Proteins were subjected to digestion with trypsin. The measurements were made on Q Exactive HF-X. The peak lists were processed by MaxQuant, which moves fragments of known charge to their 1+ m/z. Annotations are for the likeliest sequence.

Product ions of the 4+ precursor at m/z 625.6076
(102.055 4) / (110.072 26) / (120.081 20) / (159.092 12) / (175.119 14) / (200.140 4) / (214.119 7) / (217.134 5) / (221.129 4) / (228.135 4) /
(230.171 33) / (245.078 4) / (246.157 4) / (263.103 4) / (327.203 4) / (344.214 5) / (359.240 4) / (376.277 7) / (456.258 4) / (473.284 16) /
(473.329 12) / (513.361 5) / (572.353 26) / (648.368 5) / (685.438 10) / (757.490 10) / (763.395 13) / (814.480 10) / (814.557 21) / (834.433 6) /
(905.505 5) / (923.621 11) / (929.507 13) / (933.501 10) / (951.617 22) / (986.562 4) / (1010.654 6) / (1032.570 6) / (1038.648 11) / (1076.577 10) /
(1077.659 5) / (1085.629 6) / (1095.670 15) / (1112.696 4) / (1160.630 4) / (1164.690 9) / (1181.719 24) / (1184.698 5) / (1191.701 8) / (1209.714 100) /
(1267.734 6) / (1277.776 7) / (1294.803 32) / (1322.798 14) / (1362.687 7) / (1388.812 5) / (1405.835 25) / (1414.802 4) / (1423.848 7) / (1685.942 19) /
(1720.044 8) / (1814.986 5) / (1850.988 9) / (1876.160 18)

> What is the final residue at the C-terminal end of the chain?
Arginine [R].

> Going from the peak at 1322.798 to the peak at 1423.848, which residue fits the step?
The observed gap, 101.050, agrees with the residue mass of threonine (T), 101.048.

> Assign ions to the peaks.
102.055 → Imm-E
110.072 → Imm-H
120.081 → Imm-F
175.119 → y1
200.140 → int(NI-28)
214.119 → int(VN)
228.135 → int(NI)
230.171 → cleaved tag
245.078 → int(DE)
246.157 → y2
263.103 → int(FD)
327.203 → int(IVN)
344.214 → b1
359.240 → y3
456.258 → y4-17
473.284 → y4
572.353 → y5
685.438 → y6
814.480 → y7
814.557 → b3
834.433 → y15-18^2
923.621 → a4
929.507 → y8
951.617 → b4
1010.654 → a5
1038.648 → b5
1076.577 → y9
1077.659 → b6-18
1095.670 → b6
1181.719 → a7
1191.701 → b7-18
1209.714 → b7
1294.803 → a8
1322.798 → b8
1405.835 → b9-18
1423.848 → b9
1685.942 → b11
1814.986 → b12

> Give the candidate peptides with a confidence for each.
[TMT6plex]-NIK[TMT6plex]HSGNITFDEIVNIAR - firm, 99%